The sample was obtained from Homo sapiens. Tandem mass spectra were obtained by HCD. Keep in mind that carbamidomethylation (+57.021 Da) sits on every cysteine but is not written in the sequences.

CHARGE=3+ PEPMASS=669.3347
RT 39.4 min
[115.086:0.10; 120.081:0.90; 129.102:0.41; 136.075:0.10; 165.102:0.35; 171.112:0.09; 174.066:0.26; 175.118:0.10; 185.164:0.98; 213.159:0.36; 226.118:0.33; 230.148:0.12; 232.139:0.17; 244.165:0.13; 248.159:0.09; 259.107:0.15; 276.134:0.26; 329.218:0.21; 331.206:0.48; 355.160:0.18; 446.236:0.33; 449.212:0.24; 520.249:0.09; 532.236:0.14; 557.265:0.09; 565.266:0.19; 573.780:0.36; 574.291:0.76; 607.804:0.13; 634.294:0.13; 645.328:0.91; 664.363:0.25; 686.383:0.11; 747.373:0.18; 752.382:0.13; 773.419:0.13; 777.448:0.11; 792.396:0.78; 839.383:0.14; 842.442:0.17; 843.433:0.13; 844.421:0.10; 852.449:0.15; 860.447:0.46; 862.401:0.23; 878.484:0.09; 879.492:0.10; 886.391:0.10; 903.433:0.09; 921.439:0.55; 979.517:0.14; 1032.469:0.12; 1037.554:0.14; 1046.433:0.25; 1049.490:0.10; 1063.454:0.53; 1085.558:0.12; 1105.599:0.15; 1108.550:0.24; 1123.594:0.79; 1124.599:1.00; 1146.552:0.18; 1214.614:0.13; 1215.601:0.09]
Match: KLSPPYSSPQEFAQDVGR
P(correct): 0.99
Elemental formula: C89H136N24O29
Monoisotopic mass: 2004.9905 Da
Precursor mass error: -4.1 ppm
Share of listed intensity explained: 49%
Protein: Transcription intermediary factor 1-beta (TRIM28, Q13263)
Protein's organism: Homo sapiens
Neutral mass: 2004.982 Da
What each peak is:
[115.086:0.10 unknown; 120.081:0.90 immonium F; 129.102:0.41 unknown; 136.075:0.10 immonium Y; 165.102:0.35 unknown; 171.112:0.09 unknown; 174.066:0.26 unknown; 175.118:0.10 y1; 185.164:0.98 unknown; 213.159:0.36 unknown; 226.118:0.33 PQ internal; 230.148:0.12 unknown; 232.139:0.17 y2; 244.165:0.13 unknown; 248.159:0.09 unknown; 259.107:0.15 unknown; 276.134:0.26 unknown; 329.218:0.21 b3; 331.206:0.48 y3; 355.160:0.18 PQE internal; 446.236:0.33 y4; 449.212:0.24 unknown; 520.249:0.09 unknown; 532.236:0.14 PPYSS internal; 557.265:0.09 y5-NH3; 565.266:0.19 y10-NH3^2+; 573.780:0.36 y10^2+; 574.291:0.76 y5; 607.804:0.13 b11^2+; 634.294:0.13 unknown; 645.328:0.91 y6; 664.363:0.25 unknown; 686.383:0.11 b6; 747.373:0.18 unknown; 752.382:0.13 unknown; 773.419:0.13 b7; 777.448:0.11 unknown; 792.396:0.78 y7; 839.383:0.14 y15^2+; 842.442:0.17 b8-H2O; 843.433:0.13 unknown; 844.421:0.10 unknown; 852.449:0.15 unknown; 860.447:0.46 b8; 862.401:0.23 unknown; 878.484:0.09 unknown; 879.492:0.10 unknown; 886.391:0.10 unknown; 903.433:0.09 y8-H2O; 921.439:0.55 y8; 979.517:0.14 unknown; 1032.469:0.12 y9-NH3; 1037.554:0.14 unknown; 1046.433:0.25 unknown; 1049.490:0.10 y9; 1063.454:0.53 unknown; 1085.558:0.12 b10; 1105.599:0.15 unknown; 1108.550:0.24 unknown; 1123.594:0.79 unknown; 1124.599:1.00 unknown; 1146.552:0.18 y10; 1214.614:0.13 b11; 1215.601:0.09 unknown]